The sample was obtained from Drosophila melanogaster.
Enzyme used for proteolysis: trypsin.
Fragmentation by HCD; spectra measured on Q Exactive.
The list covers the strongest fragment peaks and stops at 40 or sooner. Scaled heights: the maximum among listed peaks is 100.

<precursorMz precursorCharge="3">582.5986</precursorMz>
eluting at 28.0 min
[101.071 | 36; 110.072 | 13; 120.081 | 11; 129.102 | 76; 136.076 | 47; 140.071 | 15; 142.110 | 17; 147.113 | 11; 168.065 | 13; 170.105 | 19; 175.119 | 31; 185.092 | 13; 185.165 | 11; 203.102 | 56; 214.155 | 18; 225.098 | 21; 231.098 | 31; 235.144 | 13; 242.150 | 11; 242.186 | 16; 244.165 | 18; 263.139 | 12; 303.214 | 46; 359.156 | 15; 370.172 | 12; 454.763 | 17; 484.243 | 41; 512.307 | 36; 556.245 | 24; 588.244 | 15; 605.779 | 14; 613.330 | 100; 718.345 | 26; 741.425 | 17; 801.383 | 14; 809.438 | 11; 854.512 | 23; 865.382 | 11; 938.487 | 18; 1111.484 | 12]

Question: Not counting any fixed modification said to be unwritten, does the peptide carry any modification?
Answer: Yes, this peptide carries oxidation on M7 and oxidation on M8.

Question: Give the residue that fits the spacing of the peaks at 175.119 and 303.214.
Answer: Subtraction gives 128.095, which matches the residue mass of lysine (K) (128.095).

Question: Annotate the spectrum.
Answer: {"y1": 175.119, "y2": 303.214, "y6": 718.345, "y7": 865.382, "y9^2+": 588.244, "b2": 231.098, "b3": 359.156, "y7-CH4SO": 801.383, "y9-CH4SO": 1111.484, "y9-CH4SO^2+": 556.245, "a2": 203.102, "immonium Q": 101.071, "immonium Y": 136.076}

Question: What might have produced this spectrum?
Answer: TEQIVYM(ox)M(ox)GENDKR
Confidence: near certain, 99%

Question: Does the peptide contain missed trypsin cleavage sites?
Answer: Number missed: 1, directly after K13.

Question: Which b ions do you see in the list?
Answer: b2 and b3.

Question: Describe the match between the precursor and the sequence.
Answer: The calculated m/z is 582.5993, so the error is -1.2 ppm.

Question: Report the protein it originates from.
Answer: Probable ATP-dependent RNA helicase DDX23 (Dmel\CG10333, Q9VJ74), residues 641 to 654; the same sequence is also encoded elsewhere (other genes: 1).